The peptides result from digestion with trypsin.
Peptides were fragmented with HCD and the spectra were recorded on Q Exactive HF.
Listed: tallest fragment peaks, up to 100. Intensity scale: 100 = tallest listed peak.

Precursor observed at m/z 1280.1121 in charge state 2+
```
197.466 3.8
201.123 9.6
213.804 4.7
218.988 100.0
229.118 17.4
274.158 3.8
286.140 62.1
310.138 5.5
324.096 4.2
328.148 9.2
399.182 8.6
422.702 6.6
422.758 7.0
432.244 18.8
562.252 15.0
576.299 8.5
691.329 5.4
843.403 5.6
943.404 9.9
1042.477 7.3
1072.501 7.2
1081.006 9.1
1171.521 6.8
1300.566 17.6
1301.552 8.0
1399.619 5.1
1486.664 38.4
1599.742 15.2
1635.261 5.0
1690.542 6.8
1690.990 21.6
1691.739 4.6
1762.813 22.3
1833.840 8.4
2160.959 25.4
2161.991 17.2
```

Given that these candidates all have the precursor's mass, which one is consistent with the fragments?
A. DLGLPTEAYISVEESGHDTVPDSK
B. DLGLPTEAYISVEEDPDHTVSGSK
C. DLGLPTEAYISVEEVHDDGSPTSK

Choice C (DLGLPTEAYISVEEVHDDGSPTSK).

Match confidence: confident
Annotated peaks: [(432.244, "y4"), (576.299, "y6"), (691.329, "y7"), (943.404, "y9"), (1042.477, "y10"), (1171.521, "y11"), (1300.566, "y12"), (1399.619, "y13"), (1486.664, "y14"), (1599.742, "y15"), (1762.813, "y16"), (1833.840, "y17"), (1081.006, "y20^2"), (229.118, "b2"), (286.140, "b3"), (201.123, "a2"), (310.138, "PTE-H2O internal"), (328.148, "PTE internal"), (562.252, "PTEAY internal")]